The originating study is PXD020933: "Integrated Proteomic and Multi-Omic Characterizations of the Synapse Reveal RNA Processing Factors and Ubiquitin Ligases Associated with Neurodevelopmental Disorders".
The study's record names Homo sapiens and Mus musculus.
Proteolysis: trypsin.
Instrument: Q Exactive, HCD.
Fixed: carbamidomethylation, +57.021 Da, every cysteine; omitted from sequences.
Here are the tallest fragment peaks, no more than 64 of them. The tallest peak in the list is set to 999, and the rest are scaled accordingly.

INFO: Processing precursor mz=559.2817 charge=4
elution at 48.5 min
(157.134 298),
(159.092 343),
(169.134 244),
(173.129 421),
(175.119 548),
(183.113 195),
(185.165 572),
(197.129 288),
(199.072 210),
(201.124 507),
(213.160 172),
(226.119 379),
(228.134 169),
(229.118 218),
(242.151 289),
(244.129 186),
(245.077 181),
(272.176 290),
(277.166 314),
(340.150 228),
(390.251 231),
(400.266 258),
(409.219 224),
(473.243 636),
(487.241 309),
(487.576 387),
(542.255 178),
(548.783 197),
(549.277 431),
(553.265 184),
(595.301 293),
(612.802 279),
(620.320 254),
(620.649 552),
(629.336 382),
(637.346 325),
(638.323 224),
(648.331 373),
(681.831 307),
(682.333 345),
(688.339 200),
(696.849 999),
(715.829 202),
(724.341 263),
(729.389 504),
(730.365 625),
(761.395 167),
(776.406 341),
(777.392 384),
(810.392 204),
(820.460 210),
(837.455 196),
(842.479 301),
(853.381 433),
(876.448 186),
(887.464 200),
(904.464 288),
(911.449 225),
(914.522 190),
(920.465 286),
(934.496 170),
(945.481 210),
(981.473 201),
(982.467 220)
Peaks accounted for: {"175.119": "y1", "409.219": "y3", "595.301": "y4", "724.341": "y5", "853.381": "y6", "981.473": "y7", "612.802": "y10 2+", "648.331": "y11 2+", "696.849": "y12 2+", "245.077": "b2", "549.277": "b10 2+", "688.339": "y12-NH3 2+", "340.150": "b3-H2O", "226.119": "SGV-H2O internal", "244.129": "SGV internal", "159.092": "imm W"}
Candidate peptides:
1. EDLQLDKPASGVKEEWYAR (99%)
Modified residues: none; Chemical formula: C99H152N26O33; Calculated mass: 2233.1015 Da; Intensity explained: 28%; Bonds covered: 11 of 18; Measured neutral mass: 2233.098 Da